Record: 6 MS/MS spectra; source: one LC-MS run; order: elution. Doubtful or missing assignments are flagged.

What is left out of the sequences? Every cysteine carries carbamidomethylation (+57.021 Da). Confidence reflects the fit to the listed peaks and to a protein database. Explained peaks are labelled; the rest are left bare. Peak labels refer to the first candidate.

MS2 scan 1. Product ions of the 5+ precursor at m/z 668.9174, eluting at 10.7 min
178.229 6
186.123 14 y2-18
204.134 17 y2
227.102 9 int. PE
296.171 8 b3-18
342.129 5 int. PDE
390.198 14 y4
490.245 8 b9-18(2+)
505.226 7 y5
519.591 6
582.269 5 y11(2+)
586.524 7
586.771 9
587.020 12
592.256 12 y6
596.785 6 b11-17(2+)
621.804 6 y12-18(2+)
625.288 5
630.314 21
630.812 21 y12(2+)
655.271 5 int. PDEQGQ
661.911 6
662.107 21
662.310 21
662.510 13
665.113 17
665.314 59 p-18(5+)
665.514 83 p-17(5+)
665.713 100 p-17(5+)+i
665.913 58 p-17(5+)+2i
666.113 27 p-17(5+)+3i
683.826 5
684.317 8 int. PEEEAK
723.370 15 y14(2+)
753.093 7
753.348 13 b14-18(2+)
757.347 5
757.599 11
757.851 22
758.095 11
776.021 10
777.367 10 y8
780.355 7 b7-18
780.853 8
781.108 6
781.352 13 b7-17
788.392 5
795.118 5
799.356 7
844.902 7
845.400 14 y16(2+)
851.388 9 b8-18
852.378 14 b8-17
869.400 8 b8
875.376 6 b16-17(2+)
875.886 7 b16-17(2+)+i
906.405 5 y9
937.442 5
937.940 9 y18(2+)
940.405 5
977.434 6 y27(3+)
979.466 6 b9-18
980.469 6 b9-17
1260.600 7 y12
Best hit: QGKPEEEAKPDEQGQDEGKPEKQ(deam)GKSDGEGK (confidence 0.85); or something else (confidence 0.15)
Mods: deamidation on Q23
Share of listed intensity explained: 70%
Neutral mass: 3339.551 Da

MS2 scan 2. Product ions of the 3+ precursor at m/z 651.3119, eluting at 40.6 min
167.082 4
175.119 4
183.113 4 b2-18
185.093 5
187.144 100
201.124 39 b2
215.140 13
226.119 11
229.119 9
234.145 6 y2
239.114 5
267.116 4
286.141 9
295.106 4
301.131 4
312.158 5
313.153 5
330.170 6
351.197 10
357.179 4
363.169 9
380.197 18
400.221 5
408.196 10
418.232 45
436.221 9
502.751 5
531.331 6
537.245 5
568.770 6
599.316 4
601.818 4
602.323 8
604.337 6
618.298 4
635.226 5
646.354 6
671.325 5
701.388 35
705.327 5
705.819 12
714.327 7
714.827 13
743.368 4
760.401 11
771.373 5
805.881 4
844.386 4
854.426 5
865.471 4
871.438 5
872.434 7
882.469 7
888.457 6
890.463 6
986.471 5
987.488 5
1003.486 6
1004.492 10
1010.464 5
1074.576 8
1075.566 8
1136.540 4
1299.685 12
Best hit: TVMHRANSGGGGDGPHVSSK picked at isotope +1 (confidence 0.40); or something else (confidence 0.60)
Neutral mass: 1950.914 Da (M+1 peak)

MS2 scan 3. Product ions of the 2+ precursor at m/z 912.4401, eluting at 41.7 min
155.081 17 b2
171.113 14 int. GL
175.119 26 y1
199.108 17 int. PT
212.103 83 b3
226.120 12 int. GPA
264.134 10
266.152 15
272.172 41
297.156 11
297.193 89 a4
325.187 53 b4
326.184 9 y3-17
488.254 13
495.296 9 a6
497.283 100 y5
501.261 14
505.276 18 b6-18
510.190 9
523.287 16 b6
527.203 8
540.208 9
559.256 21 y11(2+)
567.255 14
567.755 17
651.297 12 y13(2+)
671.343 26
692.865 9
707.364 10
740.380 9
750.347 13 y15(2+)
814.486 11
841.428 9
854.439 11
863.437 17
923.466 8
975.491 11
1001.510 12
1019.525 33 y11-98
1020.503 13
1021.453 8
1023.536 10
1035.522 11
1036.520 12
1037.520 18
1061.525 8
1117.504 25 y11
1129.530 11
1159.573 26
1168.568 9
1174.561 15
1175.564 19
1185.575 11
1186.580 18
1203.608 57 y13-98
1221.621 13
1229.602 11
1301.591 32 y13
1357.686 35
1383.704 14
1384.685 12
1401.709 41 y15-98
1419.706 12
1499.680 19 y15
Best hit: PGGLPTPSPGPTTS(ph)PGPAR (confidence 0.75); or PGGLPTPSPGPT(ph)TSPGPAR (confidence 0.10); or PGGLPTPSPGPTT(ph)SPGPAR (confidence 0.05)
Positional isomers that this scan does not fully resolve.
Neutral mass: 1822.866 Da

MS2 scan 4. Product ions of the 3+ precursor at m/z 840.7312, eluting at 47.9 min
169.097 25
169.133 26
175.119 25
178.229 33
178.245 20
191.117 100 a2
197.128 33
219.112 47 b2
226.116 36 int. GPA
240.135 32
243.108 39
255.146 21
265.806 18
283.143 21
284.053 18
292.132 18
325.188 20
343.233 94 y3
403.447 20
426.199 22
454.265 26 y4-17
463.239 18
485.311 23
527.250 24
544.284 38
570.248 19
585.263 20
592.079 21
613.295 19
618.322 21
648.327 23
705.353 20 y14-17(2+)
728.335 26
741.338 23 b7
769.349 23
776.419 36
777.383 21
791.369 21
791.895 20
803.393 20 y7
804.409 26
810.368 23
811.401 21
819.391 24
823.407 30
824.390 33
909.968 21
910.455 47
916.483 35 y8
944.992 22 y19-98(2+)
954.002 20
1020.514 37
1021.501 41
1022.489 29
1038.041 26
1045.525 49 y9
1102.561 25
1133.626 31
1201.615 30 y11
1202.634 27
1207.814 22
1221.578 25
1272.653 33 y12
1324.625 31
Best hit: AFEGQAHS(ph)GKGPAGVELNSMQPVK picked at isotope +1 (confidence 0.90)
Mods: phosphorylation on S8
Share of listed intensity explained: 29%
Neutral mass: 2519.172 Da (M+1 peak)

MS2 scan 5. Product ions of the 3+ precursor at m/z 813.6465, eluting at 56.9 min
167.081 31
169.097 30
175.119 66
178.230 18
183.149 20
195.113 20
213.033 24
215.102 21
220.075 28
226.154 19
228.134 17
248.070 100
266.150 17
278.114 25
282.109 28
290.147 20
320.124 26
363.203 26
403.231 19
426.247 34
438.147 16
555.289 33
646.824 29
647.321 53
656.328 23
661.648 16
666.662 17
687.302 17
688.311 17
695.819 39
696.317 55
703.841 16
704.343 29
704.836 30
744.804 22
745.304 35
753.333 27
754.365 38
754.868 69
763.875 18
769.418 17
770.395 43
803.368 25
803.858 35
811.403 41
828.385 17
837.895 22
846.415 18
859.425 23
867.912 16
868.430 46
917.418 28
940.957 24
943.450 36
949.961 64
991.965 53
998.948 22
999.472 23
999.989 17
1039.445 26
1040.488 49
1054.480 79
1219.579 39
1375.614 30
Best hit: unknown
Neutral mass: 2437.918 Da

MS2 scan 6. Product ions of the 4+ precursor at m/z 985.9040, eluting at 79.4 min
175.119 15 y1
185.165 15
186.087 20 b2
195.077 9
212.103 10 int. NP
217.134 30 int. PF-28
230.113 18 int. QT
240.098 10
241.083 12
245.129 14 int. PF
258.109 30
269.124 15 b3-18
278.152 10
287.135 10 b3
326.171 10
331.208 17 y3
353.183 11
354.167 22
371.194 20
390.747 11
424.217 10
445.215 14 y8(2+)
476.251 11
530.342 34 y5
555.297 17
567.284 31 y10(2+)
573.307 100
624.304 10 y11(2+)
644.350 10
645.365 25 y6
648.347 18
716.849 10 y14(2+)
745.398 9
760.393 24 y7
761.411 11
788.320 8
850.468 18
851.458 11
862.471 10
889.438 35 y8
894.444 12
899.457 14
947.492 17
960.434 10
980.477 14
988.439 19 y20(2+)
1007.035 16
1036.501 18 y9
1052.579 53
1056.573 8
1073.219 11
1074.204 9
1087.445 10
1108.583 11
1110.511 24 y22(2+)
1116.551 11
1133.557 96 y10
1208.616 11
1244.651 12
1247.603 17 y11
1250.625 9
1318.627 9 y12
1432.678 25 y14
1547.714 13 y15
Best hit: GQTYATEWS(ph)DDESGNPFGGNEAN(deam)GGANPFEDDAKGVR (confidence 0.85); or something else (confidence 0.15)
Mods: phosphorylation on S9 and deamidation on N23
Share of listed intensity explained: 47%
Neutral mass: 3939.587 Da

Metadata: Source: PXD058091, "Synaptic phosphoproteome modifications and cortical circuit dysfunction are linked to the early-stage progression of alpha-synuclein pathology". The sample is from Mus musculus. Sample conditions: strain: C57; material: sensorimotor cortex homogenate; treatment: alpha-synuclein preformed fibrils; time: 3 months post-injection; extract: phosphopeptide enrichment (PolyMAC). Peptides were produced with trypsin as the protease. Acquired on Orbitrap Fusion Lumos with HCD.